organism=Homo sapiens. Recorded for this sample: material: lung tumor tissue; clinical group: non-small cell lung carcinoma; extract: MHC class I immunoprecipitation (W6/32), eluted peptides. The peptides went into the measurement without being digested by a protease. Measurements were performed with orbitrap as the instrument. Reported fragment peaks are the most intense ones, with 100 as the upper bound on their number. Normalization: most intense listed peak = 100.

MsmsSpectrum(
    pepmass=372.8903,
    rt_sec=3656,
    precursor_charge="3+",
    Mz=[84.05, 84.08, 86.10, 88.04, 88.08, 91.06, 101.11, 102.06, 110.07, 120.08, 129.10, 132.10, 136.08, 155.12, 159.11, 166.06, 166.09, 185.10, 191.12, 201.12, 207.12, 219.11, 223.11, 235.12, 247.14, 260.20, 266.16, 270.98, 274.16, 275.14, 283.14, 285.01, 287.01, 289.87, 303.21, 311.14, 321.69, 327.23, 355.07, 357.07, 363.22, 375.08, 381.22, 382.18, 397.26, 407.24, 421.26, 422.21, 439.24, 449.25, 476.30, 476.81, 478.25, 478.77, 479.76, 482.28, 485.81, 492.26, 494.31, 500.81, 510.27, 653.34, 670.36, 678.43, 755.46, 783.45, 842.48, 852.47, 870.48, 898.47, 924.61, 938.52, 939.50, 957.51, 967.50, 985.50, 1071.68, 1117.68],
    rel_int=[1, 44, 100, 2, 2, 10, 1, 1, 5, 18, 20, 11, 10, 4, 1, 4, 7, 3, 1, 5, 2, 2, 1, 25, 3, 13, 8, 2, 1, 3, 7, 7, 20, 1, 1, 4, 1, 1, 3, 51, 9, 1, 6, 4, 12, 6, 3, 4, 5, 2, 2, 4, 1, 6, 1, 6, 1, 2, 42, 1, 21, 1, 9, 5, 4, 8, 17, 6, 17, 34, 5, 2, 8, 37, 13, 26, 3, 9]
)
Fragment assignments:
| m/z | ion |
|---|---|
| 84.08 | imm K-NH3 |
| 86.10 | imm L/I |
| 101.11 | a1 |
| 110.07 | imm H |
| 120.08 | imm F |
| 132.10 | y1 |
| 136.08 | imm Y |
| 260.20 | y2 |
| 274.16 | b2-H2O |
| 275.14 | b2-NH3 |
| 363.22 | internal PHK |
| 382.18 | internal YFA |
| 397.26 | y3 |
| 422.21 | b3-NH3 |
| 439.24 | b3 |
| 476.30 | y4-H2O |
| 482.28 | a4 |
| 492.26 | b4-H2O |
| 494.31 | y4 |
| 510.27 | b4 |
| 678.43 | y6 |
Interpretation: KYFALPHKI, 99%
Modifications: none; Molecular formula: C56H85N13O11; Calculated mass: 1115.6492 Da; Precursor mass error: -0.1 ppm; Cleavages seen: 6 of 8; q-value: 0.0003; Protein's organism: Homo sapiens; Order not fixed by the main ion series: K1-F3